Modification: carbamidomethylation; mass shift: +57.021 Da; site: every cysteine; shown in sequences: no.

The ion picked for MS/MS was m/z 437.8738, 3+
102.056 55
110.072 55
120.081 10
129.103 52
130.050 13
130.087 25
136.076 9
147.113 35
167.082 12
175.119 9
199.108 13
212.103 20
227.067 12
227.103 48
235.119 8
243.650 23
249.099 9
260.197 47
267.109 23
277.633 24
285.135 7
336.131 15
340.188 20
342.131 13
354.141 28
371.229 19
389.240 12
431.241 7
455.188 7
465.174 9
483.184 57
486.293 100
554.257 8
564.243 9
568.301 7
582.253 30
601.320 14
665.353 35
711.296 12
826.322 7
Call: SEHEVEDPELK 0.99
Precursor error: +0.4 ppm | Bonds covered: 8 of 10 | Neutral mass: 1310.600 Da | Order not fixed by the main ion series: S1-H3
Fragment annotation:
102.056  E immonium
110.072  H immonium
129.103  y1-H2O
130.087  y1-NH3
147.113  y1
199.108  int(PE-CO)
227.103  int(PE)
243.650  y4++
249.099  int(EH-H2O)
260.197  y2
267.109  int(EH)
336.131  b3-H2O
340.188  int(PEL)
342.131  int(EDP)
354.141  b3
371.229  y3-H2O
389.240  y3
455.188  a4
465.174  b4-H2O
483.184  b4
486.293  y4
554.257  a5
564.243  b5-H2O
582.253  b5
601.320  y5
711.296  b6
826.322  b7

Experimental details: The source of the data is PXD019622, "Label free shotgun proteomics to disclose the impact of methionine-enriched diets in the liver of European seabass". Source species: Dicentrarchus labrax. Sample details: material: liver; time: 85 days of feeding. The enzyme used for digestion was trypsin. Acquisition was done on Q Exactive.